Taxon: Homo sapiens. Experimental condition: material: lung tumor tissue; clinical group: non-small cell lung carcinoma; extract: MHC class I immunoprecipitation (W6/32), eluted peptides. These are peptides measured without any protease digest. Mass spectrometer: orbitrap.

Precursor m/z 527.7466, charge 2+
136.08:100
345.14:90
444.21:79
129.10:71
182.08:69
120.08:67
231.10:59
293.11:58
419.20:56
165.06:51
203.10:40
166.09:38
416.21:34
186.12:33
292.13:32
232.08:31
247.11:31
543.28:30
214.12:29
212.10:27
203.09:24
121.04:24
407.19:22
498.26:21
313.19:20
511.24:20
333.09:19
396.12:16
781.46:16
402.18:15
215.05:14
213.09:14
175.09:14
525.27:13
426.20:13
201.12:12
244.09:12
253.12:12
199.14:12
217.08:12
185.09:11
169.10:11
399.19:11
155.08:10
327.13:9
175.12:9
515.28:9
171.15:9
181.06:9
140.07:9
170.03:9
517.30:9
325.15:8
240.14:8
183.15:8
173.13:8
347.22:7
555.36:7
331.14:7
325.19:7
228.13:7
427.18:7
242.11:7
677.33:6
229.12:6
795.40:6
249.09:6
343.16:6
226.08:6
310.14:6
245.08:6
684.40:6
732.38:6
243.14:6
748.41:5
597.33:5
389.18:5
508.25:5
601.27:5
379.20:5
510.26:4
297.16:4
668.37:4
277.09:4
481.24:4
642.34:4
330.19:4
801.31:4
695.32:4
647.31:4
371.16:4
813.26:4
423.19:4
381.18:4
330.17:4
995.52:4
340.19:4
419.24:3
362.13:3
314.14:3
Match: TENVVVCQY (prob. 0.99)
Modifications: none; Molecular formula: C45H71N11O16S; Calculated mass: 1053.4801 Da; Matched intensity: 42%; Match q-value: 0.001; Source protein: Transcription initiation factor IIA subunit 1 (GTF2A1, P52655); Residues: 331-339; Neutral mass: 1053.479 Da; Order not fixed by the main ion series: T1-E2
Annotation: 136.08 [imm. Y], 345.14 [b3], 444.21 [b4], 182.08 [y1], 231.10 [b2], 293.11 [y2-17], 203.10 [a2], 416.21 [a4], 292.13 [y2-18], 543.28 [b5], 313.19 [int NVV], 396.12 [y3-17], 213.09 [b2-18], 525.27 [b5-18], 426.20 [b4-18], 327.13 [b3-18], 515.28 [a5], 325.15 [int ENV-18], 331.14 [int VCQ], 427.18 [b4-17], 343.16 [int ENV], 310.14 [y2], 642.34 [b6]